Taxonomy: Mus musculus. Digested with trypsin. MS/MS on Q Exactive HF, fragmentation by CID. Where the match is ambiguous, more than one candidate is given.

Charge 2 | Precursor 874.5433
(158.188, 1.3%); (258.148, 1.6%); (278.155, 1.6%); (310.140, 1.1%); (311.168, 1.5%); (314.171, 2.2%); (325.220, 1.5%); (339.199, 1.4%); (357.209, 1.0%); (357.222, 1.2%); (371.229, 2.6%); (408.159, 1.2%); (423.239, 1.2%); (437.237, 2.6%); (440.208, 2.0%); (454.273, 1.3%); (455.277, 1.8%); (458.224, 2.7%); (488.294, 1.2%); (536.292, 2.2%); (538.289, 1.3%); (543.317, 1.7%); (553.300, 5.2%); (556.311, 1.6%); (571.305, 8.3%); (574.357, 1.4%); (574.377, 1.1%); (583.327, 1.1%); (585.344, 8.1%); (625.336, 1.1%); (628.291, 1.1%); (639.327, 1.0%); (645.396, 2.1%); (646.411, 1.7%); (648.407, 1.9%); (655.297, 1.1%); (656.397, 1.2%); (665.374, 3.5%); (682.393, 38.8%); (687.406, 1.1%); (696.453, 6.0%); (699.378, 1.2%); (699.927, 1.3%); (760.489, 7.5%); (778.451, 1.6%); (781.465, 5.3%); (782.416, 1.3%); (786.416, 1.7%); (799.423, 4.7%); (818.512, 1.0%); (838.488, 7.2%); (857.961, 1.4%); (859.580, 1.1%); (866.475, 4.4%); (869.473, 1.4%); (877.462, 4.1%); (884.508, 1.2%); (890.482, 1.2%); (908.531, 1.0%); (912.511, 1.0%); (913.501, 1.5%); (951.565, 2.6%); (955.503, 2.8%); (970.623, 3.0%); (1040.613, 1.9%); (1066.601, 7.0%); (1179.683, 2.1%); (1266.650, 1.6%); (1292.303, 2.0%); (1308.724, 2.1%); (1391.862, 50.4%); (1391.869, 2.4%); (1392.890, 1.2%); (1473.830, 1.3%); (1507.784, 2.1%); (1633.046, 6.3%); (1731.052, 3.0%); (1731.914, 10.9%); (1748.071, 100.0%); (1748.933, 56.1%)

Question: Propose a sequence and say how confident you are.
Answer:
#1 DLKPPNLLLVAGGTVLK: 95%

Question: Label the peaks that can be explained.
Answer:
339.199	b3-H2O
357.209	b3
437.237	b4-NH3
454.273	b4
574.357	y6
645.396	y7
665.374	b6
760.489	y15²⁺
778.451	b7
970.623	y10
1391.862	y14
1633.046	y16
1748.071	p